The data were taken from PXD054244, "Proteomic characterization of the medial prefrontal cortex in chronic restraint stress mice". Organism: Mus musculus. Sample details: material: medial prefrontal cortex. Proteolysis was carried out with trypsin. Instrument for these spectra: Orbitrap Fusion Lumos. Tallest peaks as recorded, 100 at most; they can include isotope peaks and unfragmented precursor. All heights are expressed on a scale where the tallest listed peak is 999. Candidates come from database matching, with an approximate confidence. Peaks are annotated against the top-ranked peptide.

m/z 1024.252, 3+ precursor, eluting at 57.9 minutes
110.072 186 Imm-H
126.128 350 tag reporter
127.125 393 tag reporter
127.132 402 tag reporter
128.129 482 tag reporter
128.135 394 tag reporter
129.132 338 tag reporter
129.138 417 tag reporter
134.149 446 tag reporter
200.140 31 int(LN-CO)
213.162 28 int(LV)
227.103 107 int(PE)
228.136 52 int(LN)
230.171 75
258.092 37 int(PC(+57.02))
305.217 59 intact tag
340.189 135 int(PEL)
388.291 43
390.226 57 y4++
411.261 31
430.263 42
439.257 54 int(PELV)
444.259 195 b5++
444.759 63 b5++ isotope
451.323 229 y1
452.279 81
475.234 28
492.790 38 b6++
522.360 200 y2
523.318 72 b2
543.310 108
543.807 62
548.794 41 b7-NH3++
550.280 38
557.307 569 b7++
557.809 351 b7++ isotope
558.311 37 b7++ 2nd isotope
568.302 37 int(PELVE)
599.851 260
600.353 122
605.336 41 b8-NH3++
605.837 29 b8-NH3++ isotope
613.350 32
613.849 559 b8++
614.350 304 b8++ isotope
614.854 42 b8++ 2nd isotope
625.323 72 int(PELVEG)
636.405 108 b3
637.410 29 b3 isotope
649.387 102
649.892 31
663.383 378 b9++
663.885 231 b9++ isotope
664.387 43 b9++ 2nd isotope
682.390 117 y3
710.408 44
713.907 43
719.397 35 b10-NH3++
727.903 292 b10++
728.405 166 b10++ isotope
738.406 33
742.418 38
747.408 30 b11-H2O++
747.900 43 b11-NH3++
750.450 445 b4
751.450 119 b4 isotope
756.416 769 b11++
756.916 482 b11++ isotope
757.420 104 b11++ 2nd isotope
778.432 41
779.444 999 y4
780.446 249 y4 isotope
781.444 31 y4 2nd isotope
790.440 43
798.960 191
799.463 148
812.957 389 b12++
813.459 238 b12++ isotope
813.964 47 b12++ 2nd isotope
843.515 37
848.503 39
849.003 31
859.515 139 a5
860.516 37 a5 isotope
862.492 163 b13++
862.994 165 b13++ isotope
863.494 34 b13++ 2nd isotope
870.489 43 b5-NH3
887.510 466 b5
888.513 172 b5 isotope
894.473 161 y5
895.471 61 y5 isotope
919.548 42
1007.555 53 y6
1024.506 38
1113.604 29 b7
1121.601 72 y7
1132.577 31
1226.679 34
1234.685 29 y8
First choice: (+304.21)-FALNHPELVEGLVLINIDPC(+57.02)AK(+304.21) - 0.99
PTMs: a TMTpro tag on the N-terminus, carbamidomethylation on C20 and a TMTpro tag on K22
Molecular formula: C128[13C]14H230N30[15N]4O38S
Calculated monoisotopic mass: 3069.7182 Da
Cleavages seen: 20 of 21
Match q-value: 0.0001
Protein: Protein NDRG3 (Ndrg3, Q9QYF9)
Order not fixed by the main ion series: F1-A2